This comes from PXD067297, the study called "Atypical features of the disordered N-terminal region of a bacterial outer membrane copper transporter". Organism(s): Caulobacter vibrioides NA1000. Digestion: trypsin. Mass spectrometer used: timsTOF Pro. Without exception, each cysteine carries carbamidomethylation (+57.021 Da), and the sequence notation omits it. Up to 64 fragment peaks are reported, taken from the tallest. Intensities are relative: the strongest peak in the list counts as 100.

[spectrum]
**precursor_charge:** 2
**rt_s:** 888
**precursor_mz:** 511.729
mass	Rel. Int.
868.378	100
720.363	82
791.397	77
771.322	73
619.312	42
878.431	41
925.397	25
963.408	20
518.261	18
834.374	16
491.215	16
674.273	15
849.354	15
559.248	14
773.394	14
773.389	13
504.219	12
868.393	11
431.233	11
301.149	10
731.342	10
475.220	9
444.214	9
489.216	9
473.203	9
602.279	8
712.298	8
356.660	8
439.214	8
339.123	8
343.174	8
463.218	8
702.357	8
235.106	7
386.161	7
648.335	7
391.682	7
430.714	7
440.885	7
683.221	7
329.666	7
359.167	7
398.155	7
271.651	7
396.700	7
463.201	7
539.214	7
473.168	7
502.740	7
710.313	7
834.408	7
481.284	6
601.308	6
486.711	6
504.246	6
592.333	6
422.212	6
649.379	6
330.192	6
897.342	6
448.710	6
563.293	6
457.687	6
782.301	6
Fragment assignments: 444.214 -> y4, 559.248 -> y5, 674.273 -> y6, 771.322 -> y7, 386.161 -> y7 2+, 868.378 -> y8, 925.397 -> y9, 463.201 -> y9 2+
Peptide: PGPPDDDGPR [almost certain]
Elemental formula: C42H63N13O17
Calculated monoisotopic mass: 1021.4465 Da
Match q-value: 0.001
Taxon: Caulobacter vibrioides
Order taken from the database: D7-R10